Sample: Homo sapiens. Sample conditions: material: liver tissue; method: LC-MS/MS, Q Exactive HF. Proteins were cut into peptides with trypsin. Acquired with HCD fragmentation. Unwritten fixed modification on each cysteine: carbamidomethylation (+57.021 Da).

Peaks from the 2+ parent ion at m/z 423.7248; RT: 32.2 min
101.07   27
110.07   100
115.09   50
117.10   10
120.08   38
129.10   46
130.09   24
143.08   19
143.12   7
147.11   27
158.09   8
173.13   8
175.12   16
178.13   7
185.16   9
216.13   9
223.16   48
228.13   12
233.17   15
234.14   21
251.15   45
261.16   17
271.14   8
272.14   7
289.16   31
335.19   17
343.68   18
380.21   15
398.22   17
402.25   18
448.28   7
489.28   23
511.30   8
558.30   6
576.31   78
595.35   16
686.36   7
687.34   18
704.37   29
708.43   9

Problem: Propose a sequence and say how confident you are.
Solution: (+43.01)-VQSSLGGR, probability 99%

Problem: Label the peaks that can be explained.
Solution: 101.07: Q immonium, 115.09: a(1)+, 143.08: b(1)+, 158.09: y(1)-NH3+, 175.12: y(1)+, 228.13: internal LGG, 271.14: b(2)+, 272.14: y(3)-NH3+, 289.16: y(3)+, 343.68: y(7)-H2O++, 402.25: y(4)+, 489.28: y(5)+, 576.31: y(6)+, 686.36: y(7)-H2O+, 687.34: y(7)-NH3+, 704.37: y(7)+

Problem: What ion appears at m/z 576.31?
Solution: m/z 576.31: y(6)+, the last 6 residues (SSLGGR), charge 1+.

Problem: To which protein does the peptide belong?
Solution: Long-chain-fatty-acid--CoA ligase 1 (ACSL1, P33121), residues 420 to 427.

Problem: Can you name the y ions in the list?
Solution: y1, y3, y4, y5, y6 and y7.

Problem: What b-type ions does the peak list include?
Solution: b1 and b2.